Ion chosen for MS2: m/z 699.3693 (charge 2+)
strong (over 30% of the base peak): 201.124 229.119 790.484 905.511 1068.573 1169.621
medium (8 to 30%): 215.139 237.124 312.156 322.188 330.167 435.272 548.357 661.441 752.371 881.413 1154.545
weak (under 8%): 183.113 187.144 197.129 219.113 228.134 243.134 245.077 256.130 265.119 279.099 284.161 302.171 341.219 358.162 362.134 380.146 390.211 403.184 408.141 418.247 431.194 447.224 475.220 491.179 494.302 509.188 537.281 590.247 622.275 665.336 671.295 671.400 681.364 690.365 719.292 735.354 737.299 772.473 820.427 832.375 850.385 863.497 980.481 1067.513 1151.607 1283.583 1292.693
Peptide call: DLTYDEIILFR (confidence 99%)
Elemental formula: C65H100N14O20 | Theoretical neutral mass: 1396.7238 Da | Error: +0.2 ppm | Share of listed intensity explained: 83% | Bonds covered: 8 of 10 | From protein: Intermembrane lipid transfer protein VPS13 (VPS13, Q07878) | Protein positions: 408-418 | Organism: Saccharomyces cerevisiae
Peak assignments: int LT-CO (187.144) | int LT-H2O (197.129) | a2 (201.124) | int LT (215.139) | b2 (229.119) | int TY-CO (237.124) | int EI (243.134) | int DE (245.077) | int TY (265.119) | int YD (279.099) | a3 (302.171) | b3-H2O (312.156) | y2 (322.188) | b3 (330.167) | int DEI (358.162) | int TYD-H2O (362.134) | int TYD (380.146) | int YDE (408.141) | y3-NH3 (418.247) | y3 (435.272) | b4-H2O (475.220) | int TYDE (509.188) | y4 (548.357) | b5-H2O (590.247) | y5 (661.441) | parent-H2O 2+ (690.365) | b6-H2O (719.292) | b6 (737.299) | y6-H2O (772.473) | y6 (790.484) | b7-H2O (832.375) | b7 (850.385) | y7 (905.511) | y8 (1068.573) | y9-H2O (1151.607) | y9 (1169.621)

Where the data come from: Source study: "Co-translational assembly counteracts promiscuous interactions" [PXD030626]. Sample source (organism): Saccharomyces cerevisiae. Sample details: material: affinity pull-down eluate. Digestion enzyme: trypsin. Recorded on Orbitrap Fusion Lumos. Where isotope peaks gave a fragment's charge, it was converted to its singly charged m/z.